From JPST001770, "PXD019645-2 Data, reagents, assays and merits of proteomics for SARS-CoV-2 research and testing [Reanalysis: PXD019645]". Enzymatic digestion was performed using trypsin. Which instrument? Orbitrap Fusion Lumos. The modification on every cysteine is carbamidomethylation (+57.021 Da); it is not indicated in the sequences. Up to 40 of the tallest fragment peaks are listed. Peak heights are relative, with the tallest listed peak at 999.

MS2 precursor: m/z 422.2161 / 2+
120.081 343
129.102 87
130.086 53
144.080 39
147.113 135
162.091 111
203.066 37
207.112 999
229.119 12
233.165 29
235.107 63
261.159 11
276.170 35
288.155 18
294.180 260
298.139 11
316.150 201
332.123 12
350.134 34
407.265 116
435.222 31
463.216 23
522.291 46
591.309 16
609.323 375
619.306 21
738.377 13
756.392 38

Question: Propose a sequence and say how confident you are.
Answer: SFSDLFK (confidence 0.99)

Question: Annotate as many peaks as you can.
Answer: a2+ (207.112), y5+ (609.323), F immonium (120.081), y2+ (294.180), internal-SDL (316.150), y1+ (147.113), y3+ (407.265), y1-H2O+ (129.102), b2+ (235.107), y1-NH3+ (130.086), y4+ (522.291), y6+ (756.392), internal-SD (203.066), y2-H2O+ (276.170), internal-FSD (350.134), internal-LF-CO (233.165), internal-FSDL (463.216), y5-H2O+ (591.309), y6-H2O+ (738.377), internal-DL (229.119), internal-FSD-H2O (332.123), internal-SDL-H2O (298.139), internal-LF (261.159)

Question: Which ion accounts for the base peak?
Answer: Peak m/z 207.112 -> a2+: the first 2 residues (SF), charge 1+, minus CO.

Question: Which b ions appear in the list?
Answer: b2.

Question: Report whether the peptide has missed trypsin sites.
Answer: The peptide contains none.